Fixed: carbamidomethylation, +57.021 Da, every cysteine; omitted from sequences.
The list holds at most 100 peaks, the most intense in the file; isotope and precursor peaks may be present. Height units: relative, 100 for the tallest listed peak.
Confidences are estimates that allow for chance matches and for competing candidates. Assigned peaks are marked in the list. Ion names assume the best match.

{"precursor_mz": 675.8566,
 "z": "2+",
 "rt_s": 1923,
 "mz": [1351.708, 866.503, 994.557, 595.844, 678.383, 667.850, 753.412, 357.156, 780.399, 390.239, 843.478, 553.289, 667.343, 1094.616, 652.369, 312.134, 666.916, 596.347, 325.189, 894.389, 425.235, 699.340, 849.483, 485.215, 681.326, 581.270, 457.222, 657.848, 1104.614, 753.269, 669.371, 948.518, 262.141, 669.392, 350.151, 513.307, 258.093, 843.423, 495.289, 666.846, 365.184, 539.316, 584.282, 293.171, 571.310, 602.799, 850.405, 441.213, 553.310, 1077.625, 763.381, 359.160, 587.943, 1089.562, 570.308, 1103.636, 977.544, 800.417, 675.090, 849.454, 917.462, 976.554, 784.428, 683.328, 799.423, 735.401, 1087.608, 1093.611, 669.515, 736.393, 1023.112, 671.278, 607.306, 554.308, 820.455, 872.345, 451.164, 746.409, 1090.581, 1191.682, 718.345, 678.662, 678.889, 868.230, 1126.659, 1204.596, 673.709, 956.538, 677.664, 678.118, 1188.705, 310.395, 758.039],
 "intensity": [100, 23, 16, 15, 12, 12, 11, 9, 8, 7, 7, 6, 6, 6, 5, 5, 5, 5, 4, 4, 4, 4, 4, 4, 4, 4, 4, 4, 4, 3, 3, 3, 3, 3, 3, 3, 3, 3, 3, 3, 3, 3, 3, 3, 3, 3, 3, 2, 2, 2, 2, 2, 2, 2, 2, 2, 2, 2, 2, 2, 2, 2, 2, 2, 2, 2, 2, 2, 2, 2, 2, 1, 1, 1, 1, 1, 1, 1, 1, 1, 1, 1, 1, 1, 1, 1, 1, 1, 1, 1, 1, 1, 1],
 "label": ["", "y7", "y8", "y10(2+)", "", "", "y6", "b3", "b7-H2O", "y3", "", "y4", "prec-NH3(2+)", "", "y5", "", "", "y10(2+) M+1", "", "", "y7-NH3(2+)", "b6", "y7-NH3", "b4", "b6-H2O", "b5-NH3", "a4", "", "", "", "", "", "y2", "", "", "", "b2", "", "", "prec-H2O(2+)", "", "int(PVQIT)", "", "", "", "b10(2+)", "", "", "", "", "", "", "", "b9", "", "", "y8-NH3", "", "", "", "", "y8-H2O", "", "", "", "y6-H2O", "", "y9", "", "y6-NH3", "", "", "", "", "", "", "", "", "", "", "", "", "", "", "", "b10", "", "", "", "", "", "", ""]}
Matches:
- CPVQITVYKDK (confident, 99%)
Mods: only the fixed ones
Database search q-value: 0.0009
Source protein: Large ribosomal subunit protein uL11 (rplK, A5FIK2)
Location: 54-64
Organism: Flavobacterium johnsoniae
Precursor neutral mass: 1349.699 Da
Order taken from the database: none

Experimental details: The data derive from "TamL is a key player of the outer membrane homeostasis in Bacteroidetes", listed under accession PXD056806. The biological material was derived from Flavobacterium johnsoniae. Experimental condition: medium: CYE medium. Digestion: trypsin. Measured on timsTOF Pro.